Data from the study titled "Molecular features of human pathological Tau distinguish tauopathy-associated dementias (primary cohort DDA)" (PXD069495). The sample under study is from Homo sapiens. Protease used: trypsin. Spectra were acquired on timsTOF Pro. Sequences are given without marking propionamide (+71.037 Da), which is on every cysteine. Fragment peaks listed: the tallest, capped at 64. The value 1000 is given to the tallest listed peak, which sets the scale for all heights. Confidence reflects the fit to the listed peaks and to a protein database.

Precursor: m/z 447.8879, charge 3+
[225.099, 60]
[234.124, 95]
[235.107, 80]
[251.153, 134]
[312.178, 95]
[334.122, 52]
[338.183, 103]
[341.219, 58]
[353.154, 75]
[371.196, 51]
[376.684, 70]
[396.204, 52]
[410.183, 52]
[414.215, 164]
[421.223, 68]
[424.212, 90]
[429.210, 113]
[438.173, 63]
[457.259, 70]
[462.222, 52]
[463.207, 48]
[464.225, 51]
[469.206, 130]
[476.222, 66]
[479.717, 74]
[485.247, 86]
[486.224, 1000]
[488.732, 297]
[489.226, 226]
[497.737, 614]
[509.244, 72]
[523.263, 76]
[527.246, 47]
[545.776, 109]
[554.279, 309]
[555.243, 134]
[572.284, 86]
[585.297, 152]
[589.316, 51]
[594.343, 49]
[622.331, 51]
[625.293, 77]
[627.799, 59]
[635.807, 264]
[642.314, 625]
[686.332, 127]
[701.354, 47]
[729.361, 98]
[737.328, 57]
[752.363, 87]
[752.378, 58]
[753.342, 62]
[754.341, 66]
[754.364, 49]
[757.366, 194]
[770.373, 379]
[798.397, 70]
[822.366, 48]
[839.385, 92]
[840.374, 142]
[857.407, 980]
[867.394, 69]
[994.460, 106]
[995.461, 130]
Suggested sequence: AYIHSQGVCHR
Confidence: 99%
Other contenders: none close
PTMs: only the fixed ones
Monoisotopic mass: 1340.6408 Da
Precursor mass error: +0.8 ppm
Bonds covered: 9 of 10
Organism: Homo sapiens
Residues the ladder does not order: H10-R11
Peak identities: 312.178 -> y2 | 486.224 -> y3 | 585.297 -> y4 | 642.314 -> y5 | 770.373 -> y6 | 857.407 -> y7 | 429.210 -> y7 2+ | 994.460 -> y8 | 497.737 -> y8 2+ | 554.279 -> y9 2+ | 635.807 -> y10 2+ | 235.107 -> b2 | 485.247 -> b4 | 572.284 -> b5 | 757.366 -> b7 | 469.206 -> y3-NH3 | 625.293 -> y5-NH3 | 753.342 -> y6-NH3 | 839.385 -> y7-H2O | 840.374 -> y7-NH3 | 488.732 -> y8-H2O 2+ | 489.226 -> y8-NH3 2+ | 234.124 -> b4-H2O 2+ | 457.259 -> a4 | 225.099 -> int. HS | 338.183 -> int. IHS | 353.154 -> int. HSQ | 414.215 -> int. YIH | 995.461 -> y8 isotope